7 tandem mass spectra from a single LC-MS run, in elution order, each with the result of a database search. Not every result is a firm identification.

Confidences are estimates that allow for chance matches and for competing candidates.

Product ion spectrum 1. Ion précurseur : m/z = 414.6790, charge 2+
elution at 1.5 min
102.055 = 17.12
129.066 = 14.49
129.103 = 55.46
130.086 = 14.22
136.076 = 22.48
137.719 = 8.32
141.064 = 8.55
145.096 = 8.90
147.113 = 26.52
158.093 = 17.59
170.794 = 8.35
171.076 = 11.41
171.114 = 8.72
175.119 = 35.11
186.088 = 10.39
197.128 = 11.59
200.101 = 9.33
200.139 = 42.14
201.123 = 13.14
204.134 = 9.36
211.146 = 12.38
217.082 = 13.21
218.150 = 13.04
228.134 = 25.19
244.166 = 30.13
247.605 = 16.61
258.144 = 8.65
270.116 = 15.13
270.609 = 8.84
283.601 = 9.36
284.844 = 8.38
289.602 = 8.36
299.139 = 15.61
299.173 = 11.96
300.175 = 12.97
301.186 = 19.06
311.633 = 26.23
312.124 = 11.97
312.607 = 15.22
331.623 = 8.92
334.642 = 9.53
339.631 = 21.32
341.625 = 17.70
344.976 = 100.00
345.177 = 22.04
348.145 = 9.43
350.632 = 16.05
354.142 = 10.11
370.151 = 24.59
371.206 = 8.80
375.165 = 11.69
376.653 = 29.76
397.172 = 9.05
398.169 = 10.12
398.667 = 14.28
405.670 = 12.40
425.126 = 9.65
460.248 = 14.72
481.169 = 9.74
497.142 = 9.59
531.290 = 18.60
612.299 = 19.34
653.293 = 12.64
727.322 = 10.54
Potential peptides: none found

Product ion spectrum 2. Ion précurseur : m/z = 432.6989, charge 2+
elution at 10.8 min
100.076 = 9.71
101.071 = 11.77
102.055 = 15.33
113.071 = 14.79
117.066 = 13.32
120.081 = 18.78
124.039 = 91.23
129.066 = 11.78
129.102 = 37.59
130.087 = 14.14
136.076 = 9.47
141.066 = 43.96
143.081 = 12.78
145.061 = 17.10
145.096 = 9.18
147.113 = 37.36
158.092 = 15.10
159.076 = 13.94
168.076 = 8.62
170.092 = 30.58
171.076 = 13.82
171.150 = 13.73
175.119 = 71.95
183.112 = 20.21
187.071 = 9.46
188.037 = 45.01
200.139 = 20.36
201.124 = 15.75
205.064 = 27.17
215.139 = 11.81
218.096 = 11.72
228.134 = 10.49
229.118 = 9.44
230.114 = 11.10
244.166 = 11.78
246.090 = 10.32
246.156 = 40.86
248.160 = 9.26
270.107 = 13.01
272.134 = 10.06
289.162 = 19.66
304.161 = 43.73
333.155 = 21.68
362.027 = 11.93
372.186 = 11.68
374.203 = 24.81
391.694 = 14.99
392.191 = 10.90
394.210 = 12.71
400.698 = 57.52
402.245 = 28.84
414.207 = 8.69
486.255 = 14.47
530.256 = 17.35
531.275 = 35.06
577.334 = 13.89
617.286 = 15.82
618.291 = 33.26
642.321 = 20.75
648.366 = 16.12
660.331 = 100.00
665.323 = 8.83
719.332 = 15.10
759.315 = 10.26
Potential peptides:
- GM(ox)EELNR (65%)
- anything else (35%)
Assignments:
| m/z | ion |
|---|---|
| 175.119 | y1 |
| 289.162 | y2 |
| 402.245 | y3 |
| 660.331 | y5 |
| 205.064 | b2 |
| 158.092 | y1-NH3 |
| 272.134 | y2-NH3 |
| 642.321 | y5-H2O |
| 141.066 | b2-CH4SO |
| 270.107 | b3-CH4SO |
| 400.698 | p-CH4SO^2 |
| 102.055 | Imm-E |

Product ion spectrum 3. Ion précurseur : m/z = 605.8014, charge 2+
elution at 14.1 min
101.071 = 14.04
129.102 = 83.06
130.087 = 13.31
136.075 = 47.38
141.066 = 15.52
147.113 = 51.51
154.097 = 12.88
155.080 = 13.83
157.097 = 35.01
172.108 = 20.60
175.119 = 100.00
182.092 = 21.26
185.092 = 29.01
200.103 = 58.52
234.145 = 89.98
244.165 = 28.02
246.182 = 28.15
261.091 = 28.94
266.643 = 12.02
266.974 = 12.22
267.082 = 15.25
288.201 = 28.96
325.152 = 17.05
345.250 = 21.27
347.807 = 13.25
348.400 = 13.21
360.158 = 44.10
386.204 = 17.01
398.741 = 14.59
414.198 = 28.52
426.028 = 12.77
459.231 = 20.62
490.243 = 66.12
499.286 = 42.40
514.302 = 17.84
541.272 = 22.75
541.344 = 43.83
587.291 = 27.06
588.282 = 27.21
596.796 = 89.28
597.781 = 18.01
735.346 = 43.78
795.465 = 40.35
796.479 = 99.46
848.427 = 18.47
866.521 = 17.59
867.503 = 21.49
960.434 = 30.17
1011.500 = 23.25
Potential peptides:
- QAYIEKEDSK (85%)
- anything else (15%)
Residues whose order the peaks leave open: Q1-A2, E5-D8
Assignments:
| m/z | ion |
|---|---|
| 147.113 | y1 |
| 234.145 | y2 |
| 735.346 | y6 |
| 848.427 | y7 |
| 1011.500 | y8 |
| 200.103 | b2 |
| 129.102 | y1-H2O |
| 130.087 | y1-NH3 |
| 182.092 | b2-H2O |
| 960.434 | b8-NH3 |
| 101.071 | a1 |
| 172.108 | a2 |
| 596.796 | p-H2O^2 |
| 136.075 | Imm-Y |

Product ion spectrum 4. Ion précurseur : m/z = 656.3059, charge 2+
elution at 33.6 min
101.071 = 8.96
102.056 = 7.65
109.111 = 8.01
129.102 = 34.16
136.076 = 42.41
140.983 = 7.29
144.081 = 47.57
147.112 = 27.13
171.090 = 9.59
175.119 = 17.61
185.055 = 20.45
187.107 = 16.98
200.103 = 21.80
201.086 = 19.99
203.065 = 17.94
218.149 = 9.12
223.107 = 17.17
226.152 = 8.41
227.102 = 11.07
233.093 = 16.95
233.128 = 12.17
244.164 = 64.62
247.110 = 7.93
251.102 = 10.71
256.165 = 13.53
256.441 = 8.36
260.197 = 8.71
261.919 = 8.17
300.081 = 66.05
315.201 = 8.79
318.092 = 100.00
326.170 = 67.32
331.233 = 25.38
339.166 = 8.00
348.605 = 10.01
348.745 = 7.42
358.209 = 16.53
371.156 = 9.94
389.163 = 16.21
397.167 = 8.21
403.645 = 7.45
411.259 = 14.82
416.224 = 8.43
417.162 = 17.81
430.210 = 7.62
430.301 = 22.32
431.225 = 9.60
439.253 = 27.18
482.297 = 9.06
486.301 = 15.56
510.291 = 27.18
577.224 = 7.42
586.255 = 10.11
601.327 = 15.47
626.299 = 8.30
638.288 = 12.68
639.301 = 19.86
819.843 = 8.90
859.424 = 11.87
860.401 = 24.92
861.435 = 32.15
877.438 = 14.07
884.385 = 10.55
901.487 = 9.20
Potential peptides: none found

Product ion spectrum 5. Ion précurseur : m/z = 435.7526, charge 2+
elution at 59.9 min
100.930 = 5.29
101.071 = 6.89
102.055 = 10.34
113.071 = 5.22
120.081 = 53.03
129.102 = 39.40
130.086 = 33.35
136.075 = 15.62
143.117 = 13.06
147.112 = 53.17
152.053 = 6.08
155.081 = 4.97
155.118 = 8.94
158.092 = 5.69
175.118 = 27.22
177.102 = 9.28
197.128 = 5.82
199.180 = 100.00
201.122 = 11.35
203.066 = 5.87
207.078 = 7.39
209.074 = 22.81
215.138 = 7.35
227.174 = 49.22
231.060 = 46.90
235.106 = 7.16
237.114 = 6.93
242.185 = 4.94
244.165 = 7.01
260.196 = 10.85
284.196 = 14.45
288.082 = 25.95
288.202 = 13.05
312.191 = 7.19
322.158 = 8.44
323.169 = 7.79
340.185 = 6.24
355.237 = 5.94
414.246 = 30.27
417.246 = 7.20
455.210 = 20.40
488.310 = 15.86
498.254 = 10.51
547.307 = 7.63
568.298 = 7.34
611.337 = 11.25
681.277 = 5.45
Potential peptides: unknown

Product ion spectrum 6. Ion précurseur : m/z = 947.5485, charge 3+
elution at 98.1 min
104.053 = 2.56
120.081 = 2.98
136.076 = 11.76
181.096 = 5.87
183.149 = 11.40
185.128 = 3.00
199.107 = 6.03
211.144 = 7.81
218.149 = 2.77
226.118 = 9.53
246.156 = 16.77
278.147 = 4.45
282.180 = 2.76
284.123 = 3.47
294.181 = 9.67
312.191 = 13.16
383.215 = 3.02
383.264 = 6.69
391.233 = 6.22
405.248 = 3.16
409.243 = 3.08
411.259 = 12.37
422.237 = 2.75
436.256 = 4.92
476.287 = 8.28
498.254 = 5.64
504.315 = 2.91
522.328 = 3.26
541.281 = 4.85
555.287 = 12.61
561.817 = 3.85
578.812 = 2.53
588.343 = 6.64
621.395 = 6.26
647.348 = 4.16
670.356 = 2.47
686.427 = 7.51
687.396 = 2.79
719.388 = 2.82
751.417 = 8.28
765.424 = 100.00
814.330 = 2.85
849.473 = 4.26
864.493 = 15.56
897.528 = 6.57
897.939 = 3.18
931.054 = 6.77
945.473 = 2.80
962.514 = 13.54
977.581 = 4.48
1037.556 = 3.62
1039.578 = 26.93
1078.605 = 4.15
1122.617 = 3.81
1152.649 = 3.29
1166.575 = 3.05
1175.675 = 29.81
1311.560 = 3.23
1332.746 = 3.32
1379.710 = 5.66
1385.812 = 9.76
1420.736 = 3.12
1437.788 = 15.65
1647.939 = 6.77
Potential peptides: none found

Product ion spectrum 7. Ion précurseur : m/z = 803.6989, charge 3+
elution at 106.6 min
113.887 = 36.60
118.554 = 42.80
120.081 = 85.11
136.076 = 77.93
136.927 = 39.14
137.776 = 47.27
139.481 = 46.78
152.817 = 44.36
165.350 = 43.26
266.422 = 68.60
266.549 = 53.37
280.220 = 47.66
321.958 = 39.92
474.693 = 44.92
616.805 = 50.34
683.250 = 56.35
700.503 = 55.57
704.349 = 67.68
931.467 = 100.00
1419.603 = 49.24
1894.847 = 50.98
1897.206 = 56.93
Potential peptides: no confident match

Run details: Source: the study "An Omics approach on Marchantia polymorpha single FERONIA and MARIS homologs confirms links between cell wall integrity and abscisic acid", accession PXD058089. This sample is of Marchantia polymorpha origin. Conditions of this sample: run type: fraction series; material: thallus with rhizoids; pooled conditions: Tak-1, Tak-2, Mpfer-1, Mpmri-1; extract: strong cation exchange fractionation; fraction: SCX fraction 5. Proteins were proteolysed with trypsin. Spectra were recorded on Q Exactive Plus using HCD fragmentation.